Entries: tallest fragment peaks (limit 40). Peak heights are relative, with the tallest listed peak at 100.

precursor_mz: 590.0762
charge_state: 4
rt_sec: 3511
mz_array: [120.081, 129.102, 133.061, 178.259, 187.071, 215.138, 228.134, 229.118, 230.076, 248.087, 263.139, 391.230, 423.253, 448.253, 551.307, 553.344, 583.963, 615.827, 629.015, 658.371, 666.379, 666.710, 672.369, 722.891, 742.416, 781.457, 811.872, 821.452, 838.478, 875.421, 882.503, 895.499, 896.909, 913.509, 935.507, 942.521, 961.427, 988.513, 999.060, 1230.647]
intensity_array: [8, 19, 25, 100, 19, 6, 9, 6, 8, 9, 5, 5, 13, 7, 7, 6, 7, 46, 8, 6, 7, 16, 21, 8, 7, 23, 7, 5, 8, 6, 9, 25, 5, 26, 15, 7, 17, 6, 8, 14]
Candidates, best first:
- INKPERSYLEITPSRVILDGG [99%]
Mods: none
Elemental formula: C104H173N29O33
Monoisotopic mass: 2356.2751 Da
Precursor mass error: +0.3 ppm
From protein: Inter-alpha-trypsin inhibitor heavy chain H5 (ITIH5, Q86UX2)
Protein positions: 748-768
Neutral mass: 2356.276 Da
Stretches of unproven order: I1-N2, K3-Y8, P13-V16
Fragment ions:
mz,ion
133.061,y2
248.087,y3
913.509,y9
228.134,b2
988.513,b8
551.307,b9^2+
1230.647,b10
615.827,b10^2+
672.369,b11^2+
722.891,b12^2+
942.521,b16^2+
999.060,b17^2+
666.379,b17^3+
742.416,b19^3+
230.076,y3-H2O
895.499,y9-H2O
448.253,y9-H2O^2+
215.138,internal IT
229.118,internal LD
553.344,internal PSRVI
666.710,b17^3+ M+1

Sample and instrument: Species: Homo sapiens. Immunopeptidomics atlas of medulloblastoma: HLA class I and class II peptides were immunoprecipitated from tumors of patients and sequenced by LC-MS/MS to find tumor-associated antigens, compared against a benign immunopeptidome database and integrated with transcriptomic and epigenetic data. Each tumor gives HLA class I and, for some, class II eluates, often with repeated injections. Sample conditions: material: brain tumor tissue; clinical group: medulloblastoma; extract: HLA class II immunoprecipitation (Tü39 and L243). Measurement was carried out with no protease digestion. Instrument = Orbitrap Fusion Lumos; fragmentation = HCD.